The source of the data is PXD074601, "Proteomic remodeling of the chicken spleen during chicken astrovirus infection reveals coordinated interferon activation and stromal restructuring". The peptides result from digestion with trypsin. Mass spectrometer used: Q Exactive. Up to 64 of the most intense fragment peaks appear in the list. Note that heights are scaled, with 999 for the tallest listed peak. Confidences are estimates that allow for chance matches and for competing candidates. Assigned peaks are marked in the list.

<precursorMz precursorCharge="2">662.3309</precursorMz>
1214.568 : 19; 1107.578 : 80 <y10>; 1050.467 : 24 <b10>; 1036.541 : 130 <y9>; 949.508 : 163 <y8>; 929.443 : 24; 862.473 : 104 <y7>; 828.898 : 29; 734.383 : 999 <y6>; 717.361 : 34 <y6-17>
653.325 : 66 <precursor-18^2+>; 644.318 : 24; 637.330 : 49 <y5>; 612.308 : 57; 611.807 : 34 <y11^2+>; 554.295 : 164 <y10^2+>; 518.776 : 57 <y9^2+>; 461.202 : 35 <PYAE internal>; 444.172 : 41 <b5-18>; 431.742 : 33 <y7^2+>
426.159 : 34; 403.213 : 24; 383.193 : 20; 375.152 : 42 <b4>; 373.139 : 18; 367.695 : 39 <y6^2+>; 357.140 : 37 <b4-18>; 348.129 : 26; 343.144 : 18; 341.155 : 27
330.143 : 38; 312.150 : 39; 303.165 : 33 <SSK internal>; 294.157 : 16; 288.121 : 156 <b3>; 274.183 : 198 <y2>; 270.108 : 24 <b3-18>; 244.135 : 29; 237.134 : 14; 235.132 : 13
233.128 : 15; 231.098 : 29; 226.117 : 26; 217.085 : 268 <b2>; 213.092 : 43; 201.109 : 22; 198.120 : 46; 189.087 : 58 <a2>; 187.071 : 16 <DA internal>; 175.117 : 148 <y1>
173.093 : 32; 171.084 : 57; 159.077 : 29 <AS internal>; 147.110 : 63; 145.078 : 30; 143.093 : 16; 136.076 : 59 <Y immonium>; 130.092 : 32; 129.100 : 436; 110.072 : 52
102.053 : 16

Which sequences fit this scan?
{"TDASSKPYAEVR": "confident"}

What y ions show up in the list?
y1, y2, y5, y6, y7, y8, y9, y10 and y11.

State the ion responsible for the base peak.
The signal at m/z 734.383 corresponds to y6, namely the last 6 residues (PYAEVR), charge 1+.